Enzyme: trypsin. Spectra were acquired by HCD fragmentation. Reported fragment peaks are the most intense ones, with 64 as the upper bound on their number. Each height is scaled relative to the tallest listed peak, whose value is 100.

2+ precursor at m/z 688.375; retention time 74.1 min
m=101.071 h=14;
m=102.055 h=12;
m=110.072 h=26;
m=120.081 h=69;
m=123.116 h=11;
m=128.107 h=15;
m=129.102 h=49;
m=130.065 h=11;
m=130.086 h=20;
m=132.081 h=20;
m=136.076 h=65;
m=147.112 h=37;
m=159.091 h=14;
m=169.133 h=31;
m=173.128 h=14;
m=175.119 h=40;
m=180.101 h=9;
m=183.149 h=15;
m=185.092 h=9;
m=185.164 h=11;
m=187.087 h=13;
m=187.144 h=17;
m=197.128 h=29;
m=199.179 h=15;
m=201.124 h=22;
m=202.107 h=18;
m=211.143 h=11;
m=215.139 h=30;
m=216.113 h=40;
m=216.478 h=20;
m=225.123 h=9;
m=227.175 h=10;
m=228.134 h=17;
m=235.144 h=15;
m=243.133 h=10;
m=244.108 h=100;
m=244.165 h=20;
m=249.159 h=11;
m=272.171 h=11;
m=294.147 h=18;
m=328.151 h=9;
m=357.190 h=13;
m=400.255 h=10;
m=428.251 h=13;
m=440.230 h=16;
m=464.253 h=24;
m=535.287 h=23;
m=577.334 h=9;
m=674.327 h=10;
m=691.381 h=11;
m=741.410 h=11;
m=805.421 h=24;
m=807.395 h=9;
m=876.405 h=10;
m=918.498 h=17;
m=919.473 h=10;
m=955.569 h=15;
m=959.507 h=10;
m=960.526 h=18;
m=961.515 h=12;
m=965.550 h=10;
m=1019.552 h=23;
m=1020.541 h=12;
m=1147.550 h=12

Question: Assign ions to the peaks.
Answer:
ion	m/z
y1 +K	147.11
y2 +M[Oxidation]	294.15
y4 +GI	464.25
y5 +I	577.33
y6 +N	691.38
y7 +N	805.42
y8 +I	918.50
y9 +T	1019.55
b2 +GW	244.11
b3 +L	357.19
y1-H2O	129.10
y1-NH3	130.09
y4-CH4SO	400.26
b4-H2O	440.23
a2	216.11
Imm-W	159.09

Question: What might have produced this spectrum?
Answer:
- GWLTINNIGIM[Oxidation]K (confidence 99%)

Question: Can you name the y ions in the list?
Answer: y1, y2, y4, y5, y6, y7, y8 and y9.